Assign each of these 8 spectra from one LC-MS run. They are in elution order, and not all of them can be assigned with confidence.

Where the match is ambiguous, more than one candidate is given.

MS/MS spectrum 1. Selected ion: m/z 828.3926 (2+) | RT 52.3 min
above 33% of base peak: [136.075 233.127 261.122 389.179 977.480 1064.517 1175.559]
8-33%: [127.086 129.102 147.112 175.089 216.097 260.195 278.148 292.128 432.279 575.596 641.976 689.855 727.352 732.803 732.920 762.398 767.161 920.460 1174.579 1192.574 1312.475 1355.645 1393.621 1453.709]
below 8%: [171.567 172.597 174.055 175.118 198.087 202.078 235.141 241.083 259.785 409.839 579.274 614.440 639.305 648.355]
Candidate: AMPYQSGGTNTDTAIK at M+1 (99%)
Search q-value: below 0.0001
Taxon: Mytilus edulis
Annotated peaks: y1-H2O+ at 129.102; imm. Y at 136.075; y1+ at 147.112; a2+ at 175.089; int QS-H2O at 198.087; int QS at 216.097; int PY-CO at 233.127; y2+ at 260.195; int PY at 261.122; int YQ at 292.128; int PYQ at 389.179; y4+ at 432.279; y6+ at 648.355; y7+ at 762.398; y9+ at 920.460; y10+ at 977.480; y11+ at 1064.517; y12-H2O+ at 1174.579; y12-NH3+ at 1175.559; y12+ at 1192.574; y13+ at 1355.645

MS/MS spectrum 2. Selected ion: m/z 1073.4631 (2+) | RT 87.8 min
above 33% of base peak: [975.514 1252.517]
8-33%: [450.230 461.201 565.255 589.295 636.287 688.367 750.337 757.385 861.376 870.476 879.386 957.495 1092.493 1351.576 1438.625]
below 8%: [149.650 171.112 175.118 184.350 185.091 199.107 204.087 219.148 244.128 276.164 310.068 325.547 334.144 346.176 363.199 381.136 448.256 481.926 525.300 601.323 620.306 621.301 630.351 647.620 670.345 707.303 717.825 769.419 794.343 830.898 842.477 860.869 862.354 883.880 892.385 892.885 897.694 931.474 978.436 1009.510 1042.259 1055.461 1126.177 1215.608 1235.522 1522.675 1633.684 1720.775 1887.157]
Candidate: VFDPTM[Oxidation]SVC[Carbamidomethyl]NVENADSSTR at M+1 (98%)
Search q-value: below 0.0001
Taxon: Mytilus edulis
Annotated peaks: y1+ at 175.118; a2+ at 219.148; y2+ at 276.164; int M[Oxidation]SV at 334.144; y3-NH3+ at 346.176; y3+ at 363.199; y4+ at 450.230; int FDPT at 461.201; y5+ at 565.255; y6+ at 636.287; b6+ at 707.303; y7+ at 750.337; b7+ at 794.343; y8-H2O+ at 861.376; y8-NH3+ at 862.354; y8+ at 879.386; y16-NH3++ at 883.880; y16++ at 892.385; y16++ iso1 at 892.885; y9+ at 978.436; y10+ at 1092.493; y11+ at 1252.517; y12+ at 1351.576; y13+ at 1438.625

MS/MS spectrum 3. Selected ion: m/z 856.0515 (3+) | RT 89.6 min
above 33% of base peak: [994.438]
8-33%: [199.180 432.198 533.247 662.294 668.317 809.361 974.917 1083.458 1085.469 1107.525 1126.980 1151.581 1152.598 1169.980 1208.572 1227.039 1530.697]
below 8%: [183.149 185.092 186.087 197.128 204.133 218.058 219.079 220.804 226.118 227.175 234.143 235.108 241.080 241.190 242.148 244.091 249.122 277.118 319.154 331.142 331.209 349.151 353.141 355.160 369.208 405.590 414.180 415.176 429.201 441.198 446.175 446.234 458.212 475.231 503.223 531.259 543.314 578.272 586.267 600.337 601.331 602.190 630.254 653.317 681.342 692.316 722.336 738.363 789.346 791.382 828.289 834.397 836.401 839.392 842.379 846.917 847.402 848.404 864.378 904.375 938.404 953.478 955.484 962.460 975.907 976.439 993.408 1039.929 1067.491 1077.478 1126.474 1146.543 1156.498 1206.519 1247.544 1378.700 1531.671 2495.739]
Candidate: LLSSSEPSRC[Carbamidomethyl]EYAFEFETPC[Carbamidomethyl]R at M+1 (99%)
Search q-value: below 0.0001
Taxon: Mytilus edulis
Annotated peaks: a2+ at 199.180; b2+ at 227.175; y3-NH3+ at 415.176; y3+ at 432.198; y4+ at 533.247; y5+ at 662.294; y6+ at 809.361; y7+ at 938.404; y15++ at 974.917; b18++ at 1067.491; y8+ at 1085.469; y18++ at 1126.474; y18++ iso1 at 1126.980; y9+ at 1156.498; y19++ at 1169.980

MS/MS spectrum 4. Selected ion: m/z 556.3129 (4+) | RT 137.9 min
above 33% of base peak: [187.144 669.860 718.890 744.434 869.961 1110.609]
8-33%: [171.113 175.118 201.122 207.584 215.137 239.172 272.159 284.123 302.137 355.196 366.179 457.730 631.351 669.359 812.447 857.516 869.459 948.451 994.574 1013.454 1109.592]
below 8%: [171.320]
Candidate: TLGLVDSVVDIDHLLQEAKR at M+1 (99%)
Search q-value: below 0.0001
Taxon: Mytilus edulis
Annotated peaks: int LG at 171.113; y1+ at 175.118; a2+ at 187.144; b2+ at 215.137; b3+ at 272.159; y5+ at 631.351; y11++ at 669.359; y11++ iso1 at 669.860; y12++ at 718.890; y6+ at 744.434; y7+ at 857.516; y15++ at 869.459; y15++ iso1 at 869.961; y8+ at 994.574; y9+ at 1109.592

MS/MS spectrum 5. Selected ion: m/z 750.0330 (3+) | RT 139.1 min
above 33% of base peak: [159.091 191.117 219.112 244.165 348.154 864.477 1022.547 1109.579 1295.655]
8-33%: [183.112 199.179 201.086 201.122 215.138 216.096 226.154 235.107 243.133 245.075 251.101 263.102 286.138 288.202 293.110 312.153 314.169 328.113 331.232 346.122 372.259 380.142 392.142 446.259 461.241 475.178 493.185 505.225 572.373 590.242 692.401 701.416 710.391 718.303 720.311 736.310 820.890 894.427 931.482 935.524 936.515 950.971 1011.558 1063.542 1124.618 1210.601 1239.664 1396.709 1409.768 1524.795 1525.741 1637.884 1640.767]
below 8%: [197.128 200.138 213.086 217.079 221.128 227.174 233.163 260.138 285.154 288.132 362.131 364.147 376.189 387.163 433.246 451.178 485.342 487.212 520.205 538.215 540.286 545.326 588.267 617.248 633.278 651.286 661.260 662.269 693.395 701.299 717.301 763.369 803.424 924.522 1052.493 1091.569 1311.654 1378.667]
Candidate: QVDYETVTTFDQQFVDAIK at M+1 (90%)
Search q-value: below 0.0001
Taxon: Mytilus edulis
Annotated peaks: a2+ at 200.138; y3+ at 331.232; y4+ at 446.259; y5+ at 545.326; b5-H2O+ at 617.248; y6+ at 692.401; b6-H2O+ at 718.303; b6+ at 736.310; y7-NH3+ at 803.424; y8-NH3+ at 931.482; y9+ at 1063.542; y10+ at 1210.601; y11+ at 1311.654

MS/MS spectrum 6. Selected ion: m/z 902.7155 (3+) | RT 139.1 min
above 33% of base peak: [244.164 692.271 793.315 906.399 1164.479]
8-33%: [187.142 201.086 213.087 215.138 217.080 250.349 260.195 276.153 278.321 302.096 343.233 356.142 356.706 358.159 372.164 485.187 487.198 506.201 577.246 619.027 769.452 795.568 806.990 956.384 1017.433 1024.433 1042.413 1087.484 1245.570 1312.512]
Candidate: IDEEPEEEAVADDVEEITDADDEK at M+1 (90%)
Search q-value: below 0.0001
Taxon: Mytilus edulis
Annotated peaks: int IT-CO at 187.142; int EA at 201.086; int IT at 215.138; int TD at 217.080; y2+ at 276.153; int ADD at 302.096; int EEP at 356.142; b3+ at 358.159; int EEPE at 485.187; b4+ at 487.198; y4+ at 506.201; y5+ at 577.246; y6+ at 692.271; y7+ at 793.315; y8+ at 906.399; y9-H2O+ at 1017.433; b9+ at 1042.413; y10+ at 1164.479

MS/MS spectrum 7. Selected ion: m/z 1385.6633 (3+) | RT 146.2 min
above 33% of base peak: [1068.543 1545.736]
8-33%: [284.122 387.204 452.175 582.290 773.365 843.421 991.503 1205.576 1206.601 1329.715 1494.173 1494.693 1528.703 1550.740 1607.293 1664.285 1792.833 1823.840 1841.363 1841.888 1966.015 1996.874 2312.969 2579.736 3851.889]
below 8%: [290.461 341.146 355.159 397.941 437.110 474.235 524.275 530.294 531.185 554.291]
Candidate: LLC[Carbamidomethyl]SPADANLLATYIVQ[Deamidated]SEVGDYDPQDHPQGYVTEFK (60%); something unlisted (40%)
Annotated peaks: int PAD at 284.122; int DPQ at 341.146; int PADA at 355.159; b3+ at 387.204; b4+ at 474.235; y4+ at 524.275; int PADANL at 582.290; y13++ at 773.365; y7+ at 843.421; y9+ at 1068.543; y10+ at 1205.576; y26++ at 1494.173; y13-NH3+ at 1528.703; y13+ at 1545.736; y27++ at 1550.740; y28++ at 1607.293; y29++ at 1664.285; y32++ at 1792.833; y15+ at 1823.840; y33++ at 1841.363

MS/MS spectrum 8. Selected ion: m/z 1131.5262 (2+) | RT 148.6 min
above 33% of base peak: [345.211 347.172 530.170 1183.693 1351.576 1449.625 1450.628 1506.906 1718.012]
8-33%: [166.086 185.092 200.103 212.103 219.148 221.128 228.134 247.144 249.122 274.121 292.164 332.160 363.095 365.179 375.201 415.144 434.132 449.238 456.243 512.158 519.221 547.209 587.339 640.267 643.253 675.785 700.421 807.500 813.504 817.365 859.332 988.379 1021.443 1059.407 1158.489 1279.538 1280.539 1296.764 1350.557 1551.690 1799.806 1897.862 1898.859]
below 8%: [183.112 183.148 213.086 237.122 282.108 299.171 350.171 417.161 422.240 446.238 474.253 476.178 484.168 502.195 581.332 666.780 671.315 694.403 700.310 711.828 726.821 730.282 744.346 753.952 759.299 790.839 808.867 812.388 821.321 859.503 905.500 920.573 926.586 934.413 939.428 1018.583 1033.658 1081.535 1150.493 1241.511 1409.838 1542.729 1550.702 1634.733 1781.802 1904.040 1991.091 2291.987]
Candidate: YKPDSDDLSEEAVTTFVQAF (99%)
Precursor mass error: +0.1 ppm
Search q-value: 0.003
Taxon: Mytilus edulis
Annotated peaks: y1+ at 166.086; y2+ at 237.122; b2+ at 292.164; y3-H2O+ at 347.172; y3+ at 365.179; y4-H2O+ at 446.238; b11++ at 640.267; b12-H2O++ at 666.780; b12++ at 675.785; b15-H2O++ at 817.365; b7+ at 821.321; b8+ at 934.413; b9+ at 1021.443; b10+ at 1150.493; b11+ at 1279.538; b11+ iso1 at 1280.539; b12+ at 1350.557; b13+ at 1449.625; b13+ iso1 at 1450.628; b17+ at 1897.862; b17+ iso1 at 1898.859

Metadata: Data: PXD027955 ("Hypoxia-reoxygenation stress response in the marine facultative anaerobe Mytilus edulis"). The origin of the sample is Mytilus edulis. Experimental condition: material: digestive gland mitochondria; extract: phosphoprotein enrichment; treatment: normoxic control. Enzyme: trypsin. Source instrument: Q Exactive.